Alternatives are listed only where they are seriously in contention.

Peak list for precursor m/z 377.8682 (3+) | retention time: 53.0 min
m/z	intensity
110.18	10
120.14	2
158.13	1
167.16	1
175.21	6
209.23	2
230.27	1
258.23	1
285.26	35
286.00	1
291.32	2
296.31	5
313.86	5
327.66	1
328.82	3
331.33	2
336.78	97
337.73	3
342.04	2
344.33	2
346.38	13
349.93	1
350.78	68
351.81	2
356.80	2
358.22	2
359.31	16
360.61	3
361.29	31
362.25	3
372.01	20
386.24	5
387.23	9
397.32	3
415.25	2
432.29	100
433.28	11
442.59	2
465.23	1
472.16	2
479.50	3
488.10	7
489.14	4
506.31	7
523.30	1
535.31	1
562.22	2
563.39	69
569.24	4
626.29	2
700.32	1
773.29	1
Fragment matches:
175.21: y1
361.29: y2
432.29: y3
569.24: y4
285.26: y4++
313.86: y5++
387.23: y6++
359.31: b1
506.31: b2
563.39: b3
350.78: b4++
386.24: b5++
479.50: b6++
372.01: p-H2O+++
110.18: immonium H
120.14: immonium F
362.25: y2 M+1
433.28: y3 M+1
Shortlist:
#1 (tmt)-EFGHAWR (almost certain)
Formula: C50[13C]4H75N14[15N]O12
Calculated mass: 1130.5824 Da
Precursor mass error: +0.3 ppm
Matched intensity: 70%
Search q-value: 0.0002
Protein: Nucleolar complex protein 4 (PAPYR_1605, A0ABQ8URZ4)
Protein positions: 196-202
Species: Paratrimastix pyriformis
Neutral mass: 1130.583 Da
Stretches of unproven order: none

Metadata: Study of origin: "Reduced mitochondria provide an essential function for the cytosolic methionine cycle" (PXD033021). Derived from Paratrimastix pyriformis. Sample details: material: cells; tmt channels: differential centrifugation subcellular fractions (LOPIT). Protease used: trypsin. The spectra come from Orbitrap Fusion, and fragmentation was by CID. Fragments were measured at unit resolution, so match them within 0.5 m/z.